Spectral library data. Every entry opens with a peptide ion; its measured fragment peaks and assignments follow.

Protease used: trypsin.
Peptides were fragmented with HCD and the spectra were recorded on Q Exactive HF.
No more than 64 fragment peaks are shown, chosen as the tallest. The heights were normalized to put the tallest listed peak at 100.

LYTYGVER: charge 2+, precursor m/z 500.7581
102.0552	2	E immonium
114.0919	4	?
119.0495	3	?
120.0809	4	?
129.1024	11	GV-CO internal
130.0865	6	?
136.0757	100	Y immonium
147.1128	18	?
157.0976	2	GV internal
157.1335	29	?
158.0923	3	y1-NH3
173.0926	1	?
175.1190	16	y1
182.0815	2	?
185.1282	5	?
192.1022	2	?
201.0869	2	?
226.1001	2	?
227.0846	12	?
237.1229	9	YT-CO internal
240.1344	2	?
247.1072	2	YT-H2O internal
249.1596	49	a2
258.1452	7	?
265.1187	5	YT internal
269.1232	3	?
276.1549	6	?
277.1547	15	b2
287.1339	5	y2-NH3
299.1377	2	?
304.1618	3	y2
322.1396	3	TYG internal
340.1681	17	?
347.1923	15	?
360.1910	2	b3-H2O
378.2005	2	b3
403.2320	1	y3
407.7259	2	?
408.2284	2	?
423.2419	8	?
435.2110	5	y7-H2O^2
443.2244	2	y4-NH3
460.2510	21	y4
464.2697	2	?
465.2704	2	?
539.3004	2	?
573.3350	2	?
606.2858	2	y5-NH3
623.3148	21	y5
652.3833	8	?
659.4039	2	?
668.3438	2	?
669.3493	2	?
680.3349	4	?
706.3478	2	y6-H2O
707.3392	2	y6-NH3
723.4172	2	?
724.3601	56	y6
734.3484	5	?
772.4863	2	?
814.4498	14	?
869.4195	5	y7-H2O
870.4120	3	?
887.4246	13	y7
Confidence in the match: high

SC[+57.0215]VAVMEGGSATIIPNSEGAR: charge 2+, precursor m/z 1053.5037
102.1357	6	?
117.8325	6	?
131.0706	21	?
147.1013	58	?
149.0813	9	?
149.9138	7	?
171.1130	11	VA internal
185.1324	7	?
248.0692	31	b2
256.1288	15	?
279.7266	6	?
295.1753	6	?
303.1778	10	y3
347.1399	30	b3
418.1742	31	b4
517.2429	14	b5
522.7930	6	?
713.3235	14	y7-NH3
730.3468	100	y7
815.4534	11	?
843.4260	29	y8
872.4574	7	?
886.4830	8	?
956.5179	15	y9
1015.5213	9	?
1057.5590	18	y10
1128.6022	12	y11
1129.6105	12	y11 M+1
1215.6340	12	y12
1272.6501	13	y13
1329.6595	34	y14
1426.7812	39	?
1427.7831	51	?
1428.7673	10	?
1458.6995	23	y15
1535.1848	8	?
1589.7642	49	y16
1759.8026	12	?
1973.2688	8	?
Confidence in the match: high

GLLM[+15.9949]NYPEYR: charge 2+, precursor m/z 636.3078
102.0552	25	E immonium
110.0716	52	?
120.0812	50	?
129.1020	44	?
132.2420	19	?
133.0610	26	?
136.0758	59	Y immonium
147.1130	63	?
154.8548	20	?
166.0529	35	?
171.1126	58	b2
175.1191	37	y1
186.0867	79	?
201.1233	28	?
227.0842	35	?
229.1172	33	?
243.4668	23	?
279.1345	37	?
284.1956	23	b3
293.7857	24	?
294.1814	25	?
331.0709	25	?
338.1781	31	y2
340.1684	34	?
467.5835	23	?
469.6575	28	?
486.7717	24	?
564.2779	100	y4
649.1218	31	?
687.0603	23	?
727.3364	27	y5
841.3838	55	y6
924.4150	24	y7-CH4SO
972.5319	40	?
1037.4871	28	?
1072.2943	26	?
1287.7690	27	?
Confidence in the match: high

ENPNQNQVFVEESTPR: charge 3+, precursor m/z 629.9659
101.0714	16	Q immonium
102.0554	13	a1
110.8852	8	?
120.0811	100	F immonium
127.0511	10	?
127.6522	8	?
129.1024	19	?
130.2004	8	?
136.0754	18	?
141.1023	8	?
147.1130	15	?
155.0455	9	?
157.1345	9	?
169.3349	7	?
172.0715	48	?
175.1188	18	y1
183.1130	14	?
185.1288	10	?
199.0711	15	?
200.1395	57	QV-CO internal
201.1226	19	?
215.1393	10	?
216.0975	11	a2
219.1490	27	VF-CO internal
226.0823	35	b2-H2O
226.2355	9	?
228.1341	23	QV internal
243.1095	9	NQ internal
244.0923	10	b2
247.1445	15	VF internal
255.1448	20	y2-NH3
262.1401	9	?
272.1720	28	y2
277.8984	8	?
291.6349	9	?
340.1656	15	?
343.1648	13	?
357.6629	23	?
373.2190	10	y3
375.2196	9	?
454.2072	15	NPNQ internal
460.2504	29	y4
471.2317	10	?
504.2672	10	?
565.2355	11	b5-H2O
571.2874	12	y5-H2O
582.2631	23	PNQNQ internal
589.2964	42	y5
716.4126	15	?
718.3374	66	y6
817.4113	53	y7
818.3917	10	?
825.3472	20	b7
845.4344	21	?
916.4860	12	?
924.3877	10	?
964.4721	71	y8
974.4826	19	?
975.4652	9	?
1031.5126	30	?
1738.0493	10	?
1754.5894	10	?
Confidence in the match: high

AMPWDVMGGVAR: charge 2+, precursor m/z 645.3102
104.0531	9	M immonium
114.0913	9	?
120.0813	9	?
125.0711	35	?
127.0867	50	?
130.0648	7	?
131.0702	19	?
133.0429	7	?
133.0611	25	?
136.0752	11	?
147.1012	21	?
147.1116	8	?
157.4240	6	?
159.0918	17	W immonium
166.9948	6	?
175.0897	35	a2
175.1185	21	y1
190.9629	6	?
199.1805	13	?
200.1398	8	?
202.1265	6	?
203.0847	12	b2
211.0934	17	?
215.1386	20	?
227.0840	22	?
227.1752	19	?
243.1338	24	?
256.1444	49	?
272.1707	11	?
284.1398	53	?
302.1131	8	?
329.4147	6	?
340.1693	49	?
343.1966	16	?
356.2131	8	?
357.1758	20	?
357.2494	7	?
371.2377	9	?
399.1648	48	PWD internal
402.2460	7	y4
423.2424	28	?
428.2123	10	?
436.4307	6	?
457.1104	8	?
459.2670	32	y5
470.2479	10	?
496.2551	10	?
498.2340	24	PWDV internal
500.2812	13	?
544.2725	37	y10^2
585.9190	6	?
590.3076	57	y6
613.3648	10	?
638.3631	9	?
649.3372	36	?
689.3748	40	y7
710.4177	20	?
727.7942	7	?
804.4014	100	y8
990.4828	63	y9
998.6729	6	?
1087.5350	45	y10
1088.5201	19	?
1143.6091	13	?
Confidence in the match: high

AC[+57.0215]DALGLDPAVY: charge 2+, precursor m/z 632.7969
115.0868	9	?
119.0494	8	?
120.0809	31	?
123.0445	9	?
129.1025	12	?
130.0864	10	?
133.0430	7	C(cam) immonium
136.0757	100	Y immonium
141.1020	20	?
143.1176	10	?
147.1016	7	?
147.1127	19	?
165.0544	50	?
166.0863	11	?
169.0971	52	?
171.1126	10	?
182.0812	85	y1
185.0925	10	?
187.0708	8	?
200.1393	7	?
204.0805	10	a2
213.0868	15	?
217.1339	6	?
227.0844	17	?
232.0745	19	b2
242.1499	7	ALG internal
256.0920	8	?
258.1077	7	?
265.1181	11	?
268.1654	23	PAV internal
276.0651	10	?
281.1491	25	y2
284.1236	53	DPA internal
286.1389	8	GLD internal
294.1809	8	?
340.1688	17	?
347.1015	51	b3
357.1779	7	DALG internal
383.1920	19	GLDP internal
391.2333	19	?
399.2250	11	LGLD internal
418.1379	25	b4
423.2433	10	?
449.2383	15	y4
454.2294	7	?
457.2068	11	?
460.1858	8	C[+57.0215]DAL internal
470.2577	6	?
486.2021	10	?
503.2269	10	a5
505.2758	7	?
531.2231	21	b5
553.2951	10	?
582.3073	10	?
585.2800	8	?
588.2445	14	b6
656.3173	8	?
675.3400	7	?
701.3331	13	b7
760.3704	7	?
816.3541	28	b8
874.4086	11	?
972.5275	8	?
984.4445	14	b10
Confidence in the match: high